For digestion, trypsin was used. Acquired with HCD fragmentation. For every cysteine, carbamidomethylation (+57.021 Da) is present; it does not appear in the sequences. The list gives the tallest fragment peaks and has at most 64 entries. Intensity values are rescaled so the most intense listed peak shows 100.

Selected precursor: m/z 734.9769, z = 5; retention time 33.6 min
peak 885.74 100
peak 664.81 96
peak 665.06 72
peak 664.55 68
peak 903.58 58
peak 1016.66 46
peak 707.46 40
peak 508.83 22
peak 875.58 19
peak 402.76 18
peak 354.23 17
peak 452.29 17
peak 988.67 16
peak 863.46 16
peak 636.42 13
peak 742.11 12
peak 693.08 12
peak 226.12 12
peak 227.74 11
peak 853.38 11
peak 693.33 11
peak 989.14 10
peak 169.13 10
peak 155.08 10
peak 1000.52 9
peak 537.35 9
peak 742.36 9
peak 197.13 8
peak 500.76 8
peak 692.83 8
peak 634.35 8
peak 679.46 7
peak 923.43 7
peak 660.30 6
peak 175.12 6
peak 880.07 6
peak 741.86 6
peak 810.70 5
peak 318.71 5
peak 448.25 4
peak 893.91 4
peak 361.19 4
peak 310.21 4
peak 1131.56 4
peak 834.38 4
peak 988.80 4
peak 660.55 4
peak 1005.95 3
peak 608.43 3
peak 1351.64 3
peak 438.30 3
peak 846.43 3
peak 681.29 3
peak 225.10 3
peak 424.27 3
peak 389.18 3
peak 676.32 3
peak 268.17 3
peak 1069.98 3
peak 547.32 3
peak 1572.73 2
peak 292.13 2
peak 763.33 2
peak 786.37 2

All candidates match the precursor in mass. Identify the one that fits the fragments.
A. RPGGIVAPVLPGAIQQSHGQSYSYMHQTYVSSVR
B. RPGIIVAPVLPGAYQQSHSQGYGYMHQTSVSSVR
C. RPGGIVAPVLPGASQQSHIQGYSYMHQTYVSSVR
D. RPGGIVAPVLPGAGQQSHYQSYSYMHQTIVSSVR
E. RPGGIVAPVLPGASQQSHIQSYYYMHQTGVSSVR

Result: B, RPGIIVAPVLPGAYQQSHSQGYGYMHQTSVSSVR. The b and y ion matches total 4 for A, 31 for B, 4 for C, 4 for D and 4 for E.

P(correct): 99%
Interpreted peaks: 155.08 is internal PG | 169.13 is internal PV-CO | 175.12 is y(1)+ | 197.13 is internal PV | 225.10 is internal SH | 226.12 is internal PGA | 268.17 is internal PGI | 292.13 is internal YQ | 310.21 is internal PVL | 318.71 is b(6)++ | 354.23 is b(7)++ | 389.18 is internal PGAY | 402.76 is b(8)++ | 424.27 is b(4)+ | 448.25 is y(4)+ | 452.29 is b(9)++ | 500.76 is y(9)++ | 508.83 is b(10)++ | 537.35 is b(5)+ | 547.32 is y(5)+ | 608.43 is a(6)+ | 634.35 is y(6)+ | 636.42 is b(6)+ | 676.32 is y(12)++ | 679.46 is a(7)+ | 707.46 is b(7)+ | 786.37 is y(14)++ | 810.70 is y(21)+++ | 834.38 is y(22)+++ | 846.43 is y(8)-NH3+ | 853.38 is y(23)+++ | 863.46 is y(8)+ | 875.58 is a(9)+ | 885.74 is y(24)+++ | 893.91 is y(16)++ | 903.58 is b(9)+ | 923.43 is y(25)+++ | 988.67 is a(10)+ | 988.80 is y(27)+++ | 989.14 is y(27)+++ isotope | 1000.52 is y(9)+ | 1005.95 is y(18)++ | 1016.66 is b(10)+ | 1069.98 is y(19)++ | 1131.56 is y(10)+ | 1351.64 is y(12)+